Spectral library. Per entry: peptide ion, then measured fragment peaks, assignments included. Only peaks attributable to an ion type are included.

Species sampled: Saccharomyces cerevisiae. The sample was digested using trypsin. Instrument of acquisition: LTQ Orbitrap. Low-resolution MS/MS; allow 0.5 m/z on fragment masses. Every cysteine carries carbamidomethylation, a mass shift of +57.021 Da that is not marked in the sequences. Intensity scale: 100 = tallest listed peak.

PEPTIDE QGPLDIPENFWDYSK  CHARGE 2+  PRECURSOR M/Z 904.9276
```
397.0;2 (y3)
493.2;12 (b5-H2O)
494.2;21 (b5-NH3 or y4-H2O)
511.1;4 (b5)
606.3;6 (b6-H2O)
624.5;3 (b6)
698.3;5 (y5)
812.5;6 (y13++)
845.3;3 (y6)
896.0;37 (prec-H2O++)
959.5;8 (y7)
1185.6;100 (y9)
1186.5;4 (y9 13C)
1298.6;18 (y10)
1299.7;3 (y10 13C)
1394.5;5 (b12-H2O)
```
Match confidence: secure

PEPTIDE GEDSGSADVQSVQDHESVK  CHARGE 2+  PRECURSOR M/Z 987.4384
```
333.3;6 (y3)
462.3;7 (y4)
581.3;6 (y5-H2O)
599.4;33 (y5)
628.4;7 (y11++)
701.2;15 (b8-H2O)
714.4;22 (y6)
719.2;16 (b8)
764.9;13 (y14++)
793.5;12 (y15++)
818.3;13 (b9)
825.4;21 (y7-NH3)
828.1;26 (y16-H2O++)
837.2;100 (y16++)
842.4;36 (y7)
843.4;9 (y7 13C)
894.8;35 (y17++)
914.6;7 (b18++)
928.4;9 (b10-H2O)
941.5;19 (y8)
946.4;15 (b10)
978.4;12 (prec-H2O++)
1010.5;13 (y9-H2O)
1028.5;59 (y9)
1029.6;23 (y9 13C)
1033.4;8 (b11)
1114.4;6 (b12-H2O)
1132.5;10 (b12)
1138.5;14 (y10-H2O)
1139.5;39 (y10-NH3)
1140.6;12 (y10-NH3 13C)
1156.5;26 (y10)
1157.7;8 (y10 13C)
1237.8;6 (y11-H2O)
1255.7;63 (y11)
1256.6;29 (y11 13C)
1370.6;36 (y12)
1371.7;14 (y12 13C)
1441.7;11 (y13)
1512.6;13 (b15)
1641.8;14 (b16)
1642.7;8 (b16 13C)
```
Match confidence: secure